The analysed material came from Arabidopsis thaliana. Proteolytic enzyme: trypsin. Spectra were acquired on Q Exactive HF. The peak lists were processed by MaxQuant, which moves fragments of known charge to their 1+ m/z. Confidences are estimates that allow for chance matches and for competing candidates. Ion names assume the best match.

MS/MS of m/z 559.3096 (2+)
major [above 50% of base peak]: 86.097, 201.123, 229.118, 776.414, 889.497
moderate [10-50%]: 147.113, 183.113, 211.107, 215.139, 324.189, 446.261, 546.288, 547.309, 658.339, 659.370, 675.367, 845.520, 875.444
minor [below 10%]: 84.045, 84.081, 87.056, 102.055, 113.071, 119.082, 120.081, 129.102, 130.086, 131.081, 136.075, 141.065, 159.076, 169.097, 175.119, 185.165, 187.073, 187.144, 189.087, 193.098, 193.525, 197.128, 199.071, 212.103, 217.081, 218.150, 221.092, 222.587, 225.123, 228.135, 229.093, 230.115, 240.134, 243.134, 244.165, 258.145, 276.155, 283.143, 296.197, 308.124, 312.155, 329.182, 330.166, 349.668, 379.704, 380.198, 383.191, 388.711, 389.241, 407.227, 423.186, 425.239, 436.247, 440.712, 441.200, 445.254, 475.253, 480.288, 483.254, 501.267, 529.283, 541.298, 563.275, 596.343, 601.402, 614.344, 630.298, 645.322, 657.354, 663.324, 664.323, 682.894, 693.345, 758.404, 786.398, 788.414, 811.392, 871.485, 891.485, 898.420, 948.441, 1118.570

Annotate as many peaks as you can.
776.414: y7+
201.123: a2+
86.097: imm. L/I
889.497: y8+
229.118: b2+
547.309: y5+
215.139: internal IT
675.367: y6+
211.107: b2-H2O+
446.261: y4+
147.113: y1+
658.339: y6-NH3+
324.189: b3-H2O+
230.115: internal TQ
187.144: internal IT-CO
425.239: b4-H2O+
197.128: internal IT-H2O
129.102: y1-H2O+
102.055: a1+
758.404: y7-H2O+
388.711: y7++
276.155: y2+
657.354: y6-H2O+
258.145: y2-H2O+
871.485: y8-H2O+
84.081: imm. K-NH3
130.086: y1-NH3+
243.134: internal LE
380.198: y7-NH3++
212.103: internal TQ-H2O
379.704: y7-H2O++
436.247: y8-H2O++
445.254: y8++
84.045: imm. E-H2O
225.123: internal LE-H2O
389.241: y3+
159.076: internal TG
329.182: y6-H2O++
141.065: internal TG-H2O
131.081: internal TG-CO

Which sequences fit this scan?
EVITQTGLEK (prob. 99%)

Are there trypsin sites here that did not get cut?
No.

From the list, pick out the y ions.
y1, y2, y3, y4, y5, y6, y7 and y8.